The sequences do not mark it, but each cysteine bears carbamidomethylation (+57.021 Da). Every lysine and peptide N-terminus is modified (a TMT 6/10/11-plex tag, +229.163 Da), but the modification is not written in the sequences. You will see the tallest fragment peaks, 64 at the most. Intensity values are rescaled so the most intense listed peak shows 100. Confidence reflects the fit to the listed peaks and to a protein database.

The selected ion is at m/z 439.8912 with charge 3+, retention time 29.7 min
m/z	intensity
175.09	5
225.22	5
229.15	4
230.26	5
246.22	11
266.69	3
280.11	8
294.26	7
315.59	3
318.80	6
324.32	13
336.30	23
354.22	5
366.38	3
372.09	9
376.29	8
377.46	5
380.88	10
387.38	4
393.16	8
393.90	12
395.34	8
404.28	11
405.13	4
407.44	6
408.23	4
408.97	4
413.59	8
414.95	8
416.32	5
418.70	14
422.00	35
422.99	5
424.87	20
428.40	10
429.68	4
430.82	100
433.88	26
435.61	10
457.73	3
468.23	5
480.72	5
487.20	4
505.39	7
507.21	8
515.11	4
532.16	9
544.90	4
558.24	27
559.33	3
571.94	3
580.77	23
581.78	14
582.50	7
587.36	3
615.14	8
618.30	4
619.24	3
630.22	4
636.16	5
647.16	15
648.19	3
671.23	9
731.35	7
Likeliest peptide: EGAALDQDNR - 99%
Precursor mass error: -0.4 ppm | Matched intensity: 25% | Precursor neutral mass: 1316.652 Da | Order not fixed by the main ion series: E1-A3, Q7-N9
Identified fragments:
| m/z | ion |
|---|---|
| 175.09 | y1 |
| 324.32 | y5++ |
| 336.30 | b5++ |
| 380.88 | y6++ |
| 393.90 | b6++ |
| 433.88 | prec-H2O+++ |
| 487.20 | b3 |
| 532.16 | y4 |
| 558.24 | b4 |
| 559.33 | b4 isotope |
| 647.16 | y5 |
| 648.19 | y5 isotope |
| 671.23 | b5 |

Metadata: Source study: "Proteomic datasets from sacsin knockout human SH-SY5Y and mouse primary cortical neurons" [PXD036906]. Sample: Mus musculus. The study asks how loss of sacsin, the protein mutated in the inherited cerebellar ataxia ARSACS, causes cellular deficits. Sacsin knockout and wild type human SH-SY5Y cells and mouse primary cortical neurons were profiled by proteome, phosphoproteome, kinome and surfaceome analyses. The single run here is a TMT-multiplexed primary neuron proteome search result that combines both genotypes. Protease used: trypsin. Fragmentation | CID. Fragments were measured at unit resolution, so match them within 0.5 m/z.